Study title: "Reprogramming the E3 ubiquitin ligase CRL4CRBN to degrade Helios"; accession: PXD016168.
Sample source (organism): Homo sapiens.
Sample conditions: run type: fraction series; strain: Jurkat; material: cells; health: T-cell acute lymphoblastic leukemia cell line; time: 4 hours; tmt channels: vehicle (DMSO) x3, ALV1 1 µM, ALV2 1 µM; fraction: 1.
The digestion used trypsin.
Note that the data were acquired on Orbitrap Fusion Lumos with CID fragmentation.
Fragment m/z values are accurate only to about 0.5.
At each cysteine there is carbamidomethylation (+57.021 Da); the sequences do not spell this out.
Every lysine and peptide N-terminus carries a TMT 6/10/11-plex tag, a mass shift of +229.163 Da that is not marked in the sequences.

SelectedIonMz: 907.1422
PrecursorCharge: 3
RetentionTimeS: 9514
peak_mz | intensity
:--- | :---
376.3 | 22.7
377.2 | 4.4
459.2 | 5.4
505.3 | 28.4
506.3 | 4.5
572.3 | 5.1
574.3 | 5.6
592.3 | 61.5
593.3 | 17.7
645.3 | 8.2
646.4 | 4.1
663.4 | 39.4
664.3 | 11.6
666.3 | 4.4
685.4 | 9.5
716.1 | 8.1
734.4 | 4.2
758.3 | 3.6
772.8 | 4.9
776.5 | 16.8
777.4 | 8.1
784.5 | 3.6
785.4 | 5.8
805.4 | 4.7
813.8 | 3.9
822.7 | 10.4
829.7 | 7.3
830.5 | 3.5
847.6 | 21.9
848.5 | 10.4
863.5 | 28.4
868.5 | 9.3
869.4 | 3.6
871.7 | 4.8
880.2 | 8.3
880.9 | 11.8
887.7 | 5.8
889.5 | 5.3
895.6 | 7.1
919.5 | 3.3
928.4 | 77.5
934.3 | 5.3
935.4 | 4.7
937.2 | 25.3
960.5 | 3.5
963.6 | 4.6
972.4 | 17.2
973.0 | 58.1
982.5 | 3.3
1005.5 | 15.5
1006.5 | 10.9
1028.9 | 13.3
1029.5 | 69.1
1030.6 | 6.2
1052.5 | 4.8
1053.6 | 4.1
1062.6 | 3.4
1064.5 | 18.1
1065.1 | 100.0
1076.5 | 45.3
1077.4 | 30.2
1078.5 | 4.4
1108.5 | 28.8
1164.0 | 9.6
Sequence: M[Oxidation]EEVAEAAPQELDTIALASEK [0.99]
Modifications: oxidation on M1; Explained intensity: 48%; Bonds covered: 13 of 20; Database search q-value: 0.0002; From protein: Pseudouridylate synthase RPUSD2 (RPUSD2, Q8IZ73); Position in protein: 464-484; Organism: Homo sapiens; Neutral mass: 2718.405 Da; Order not shown by the fragments: M1-V4, P9-E11, L12-T14
Fragment annotation:
ion	m/z
y(1)	376.3
y(2)	505.3
y(3)-H2O	574.3
y(3)	592.3
y(3) iso1	593.3
y(10)^2+ or y(4)-H2O	645.3
y(4)	663.4
y(4) iso1	664.3
b(11)^2+	716.1
b(4)	734.4
y(5)	776.5
b(5)	805.4
y(13)^2+	822.7
y(6)	847.6
y(6) iso1	848.5
b(14)^2+	880.9
b(6)	934.3
b(15)^2+	937.2
y(7)	960.5
b(16)^2+	972.4
b(7)	1005.5
b(7) iso1	1006.5
b(18)^2+	1064.5
b(8)	1076.5
b(8) iso1	1077.4
b(19)^2+	1108.5